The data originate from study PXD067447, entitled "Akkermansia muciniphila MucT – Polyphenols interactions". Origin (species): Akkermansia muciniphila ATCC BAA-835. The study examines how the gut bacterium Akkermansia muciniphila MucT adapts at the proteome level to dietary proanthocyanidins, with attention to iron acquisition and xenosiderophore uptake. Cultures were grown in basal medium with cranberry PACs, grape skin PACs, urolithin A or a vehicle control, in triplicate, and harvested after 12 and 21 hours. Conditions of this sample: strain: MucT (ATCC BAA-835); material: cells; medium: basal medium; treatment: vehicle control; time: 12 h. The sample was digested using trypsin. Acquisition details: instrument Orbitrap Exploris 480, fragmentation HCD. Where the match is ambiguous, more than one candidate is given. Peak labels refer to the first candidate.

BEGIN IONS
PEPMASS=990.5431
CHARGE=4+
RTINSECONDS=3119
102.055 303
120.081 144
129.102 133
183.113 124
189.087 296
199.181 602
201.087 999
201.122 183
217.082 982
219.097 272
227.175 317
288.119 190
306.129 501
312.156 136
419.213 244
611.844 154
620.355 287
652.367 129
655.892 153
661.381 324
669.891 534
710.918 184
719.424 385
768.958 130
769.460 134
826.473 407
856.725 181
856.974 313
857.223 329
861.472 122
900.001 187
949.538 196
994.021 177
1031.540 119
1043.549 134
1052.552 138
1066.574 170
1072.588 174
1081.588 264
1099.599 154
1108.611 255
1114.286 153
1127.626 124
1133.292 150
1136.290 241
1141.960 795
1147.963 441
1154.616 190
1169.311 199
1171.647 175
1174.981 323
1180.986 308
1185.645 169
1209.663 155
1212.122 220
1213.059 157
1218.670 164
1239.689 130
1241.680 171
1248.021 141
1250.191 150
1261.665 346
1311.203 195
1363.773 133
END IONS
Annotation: 102.055 is imm E, 120.081 is imm F, 183.113 is int VT-H2O, 189.087 is int SE-CO, 199.181 is a2, 201.087 is y2-H2O, 201.122 is int VT, 217.082 is int SE, 219.097 is y2, 227.175 is b2, 288.119 is y3-H2O, 306.129 is y3, 419.213 is y4, 611.844 is b12-NH3++, 620.355 is b12++, 652.367 is b7-NH3, 661.381 is b13-NH3++, 669.891 is b13++, 710.918 is b14-NH3++, 719.424 is b14++, 768.958 is b15++, 769.460 is b15++ isotope, 826.473 is b16++, 900.001 is b17++, 949.538 is b18++, 1031.540 is y21++, 1114.286 is b33+++, 1147.963 is b34+++, 1154.616 is y23++, 1180.986 is b35+++, 1185.645 is b23++, 1212.122 is y24++, 1218.670 is b36+++, 1239.689 is b12, 1241.680 is b24-NH3++, 1250.191 is b24++, 1261.665 is y25++, 1311.203 is y26++, 1363.773 is b26++
Best match: LLGNGTLTKNLNVVVDFVSASAREKVTQAGGTVTVLSEA (90%)
Calculated mass: 3958.1375 Da; Precursor mass error: +1.5 ppm; Intensity explained: 68%; Backbone bonds with an ion: 16 of 38; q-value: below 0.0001; Protein match: Large ribosomal subunit protein uL15 (rplO, B2UQM8); Neutral mass: 3958.143 Da; Order not fixed by the main ion series: G3-N12, S19-R23, K25-V26, T27-V33, E38-A39